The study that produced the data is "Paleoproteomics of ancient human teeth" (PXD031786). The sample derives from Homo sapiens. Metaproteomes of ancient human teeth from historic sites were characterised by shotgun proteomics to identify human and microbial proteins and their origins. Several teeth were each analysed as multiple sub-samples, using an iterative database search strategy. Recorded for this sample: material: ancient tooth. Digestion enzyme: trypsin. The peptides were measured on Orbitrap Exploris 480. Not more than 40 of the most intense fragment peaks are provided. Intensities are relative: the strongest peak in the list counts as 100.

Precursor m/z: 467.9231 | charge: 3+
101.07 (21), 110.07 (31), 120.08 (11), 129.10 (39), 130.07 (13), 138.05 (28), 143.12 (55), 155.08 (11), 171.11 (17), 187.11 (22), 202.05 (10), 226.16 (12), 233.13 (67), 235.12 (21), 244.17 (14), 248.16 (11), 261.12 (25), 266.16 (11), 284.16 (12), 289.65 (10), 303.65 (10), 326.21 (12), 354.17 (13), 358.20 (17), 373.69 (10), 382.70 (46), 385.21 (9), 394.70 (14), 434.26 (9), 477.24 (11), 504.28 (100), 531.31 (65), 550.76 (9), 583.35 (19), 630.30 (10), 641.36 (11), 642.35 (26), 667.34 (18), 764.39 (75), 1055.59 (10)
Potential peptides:
#1 AM(ox)KPWIQPK(cm)TK	fair, 75%
#2 other	speculative, 25%
Observed mass: 1400.747 Da
Ion assignments: imm Q at 101.07; y1-H2O at 129.10; b2-CH4SO at 155.08; y2 at 248.16; y4(2+) at 266.16; y3 at 434.26; y4 at 531.31; b5 at 630.30; y5-H2O at 641.36; y5-NH3 at 642.35; y8 at 1055.59